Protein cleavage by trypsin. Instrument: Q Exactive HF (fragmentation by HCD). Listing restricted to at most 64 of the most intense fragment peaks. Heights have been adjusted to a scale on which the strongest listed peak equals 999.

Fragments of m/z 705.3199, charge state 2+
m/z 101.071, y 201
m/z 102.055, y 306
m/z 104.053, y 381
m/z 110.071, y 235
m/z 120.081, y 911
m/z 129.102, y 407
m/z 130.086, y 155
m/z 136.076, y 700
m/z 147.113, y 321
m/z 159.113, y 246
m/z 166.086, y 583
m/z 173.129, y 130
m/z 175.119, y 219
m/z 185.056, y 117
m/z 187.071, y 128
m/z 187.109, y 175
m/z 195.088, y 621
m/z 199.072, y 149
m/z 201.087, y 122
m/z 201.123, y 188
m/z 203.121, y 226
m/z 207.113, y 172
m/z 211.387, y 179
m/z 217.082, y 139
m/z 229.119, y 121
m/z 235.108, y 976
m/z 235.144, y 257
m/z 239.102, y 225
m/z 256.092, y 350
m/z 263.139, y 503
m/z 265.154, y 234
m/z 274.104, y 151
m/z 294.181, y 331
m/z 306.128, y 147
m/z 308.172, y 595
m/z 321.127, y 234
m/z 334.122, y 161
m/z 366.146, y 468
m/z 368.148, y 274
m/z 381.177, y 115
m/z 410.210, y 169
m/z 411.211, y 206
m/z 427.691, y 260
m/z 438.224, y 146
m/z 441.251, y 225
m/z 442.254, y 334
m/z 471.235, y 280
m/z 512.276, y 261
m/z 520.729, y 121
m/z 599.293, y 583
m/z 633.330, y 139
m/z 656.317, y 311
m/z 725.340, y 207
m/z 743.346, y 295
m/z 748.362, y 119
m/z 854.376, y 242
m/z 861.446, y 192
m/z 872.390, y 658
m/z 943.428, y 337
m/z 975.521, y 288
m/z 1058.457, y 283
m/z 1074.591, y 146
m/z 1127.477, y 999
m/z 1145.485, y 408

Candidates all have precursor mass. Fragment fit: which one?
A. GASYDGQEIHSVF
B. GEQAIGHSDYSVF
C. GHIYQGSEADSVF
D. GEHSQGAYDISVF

Pick C, GHIYQGSEADSVF.

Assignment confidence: near certain
Fragment matches: 166.086 = y1; 265.154 = y2; 195.088 = b2; 308.172 = b3; 471.235 = b4; 599.293 = b5; 656.317 = b6; 743.346 = b7; 872.390 = b8; 943.428 = b9; 1058.457 = b10; 1145.485 = b11; 725.340 = b7-H2O; 854.376 = b8-H2O; 427.691 = b8-H2O 2+; 520.729 = b10-H2O 2+; 1127.477 = b11-H2O; 159.113 = SV-CO internal; 187.071 = AD internal; 187.109 = SV internal; 199.072 = SE-H2O internal; 201.087 = EA internal; 217.082 = SE internal; 256.092 = GSE-H2O internal; 274.104 = GSE internal; 101.071 = Imm-Q; 102.055 = Imm-E; 110.071 = Imm-H; 120.081 = Imm-F; 136.076 = Imm-Y